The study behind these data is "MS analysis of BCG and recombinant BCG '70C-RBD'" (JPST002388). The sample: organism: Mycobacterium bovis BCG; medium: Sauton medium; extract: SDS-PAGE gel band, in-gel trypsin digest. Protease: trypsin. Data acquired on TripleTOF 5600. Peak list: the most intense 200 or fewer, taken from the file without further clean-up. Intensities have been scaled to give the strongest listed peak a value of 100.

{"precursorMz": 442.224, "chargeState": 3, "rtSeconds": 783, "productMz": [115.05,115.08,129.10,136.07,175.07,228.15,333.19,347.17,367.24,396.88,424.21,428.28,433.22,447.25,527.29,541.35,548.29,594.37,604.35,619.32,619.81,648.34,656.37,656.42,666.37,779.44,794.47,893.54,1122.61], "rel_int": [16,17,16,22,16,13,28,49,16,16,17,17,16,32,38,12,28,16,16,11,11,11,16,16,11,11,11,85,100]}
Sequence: SDGGDPLRPASPR
P(correct): 90%
Modifications: none
Elemental formula: C54H89N19O20
Backbone bonds with an ion: 4 of 12
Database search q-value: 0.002
Precursor neutral mass: 1323.650 Da
Order taken from the database: G3-D5, P6-R8, P9-R13
Peak assignments:
1122.61  y11
893.54  y8
527.29  y5
175.07  a2
367.24  int PLR
619.32  y12(2+)
666.37  y6-17
779.44  y7-17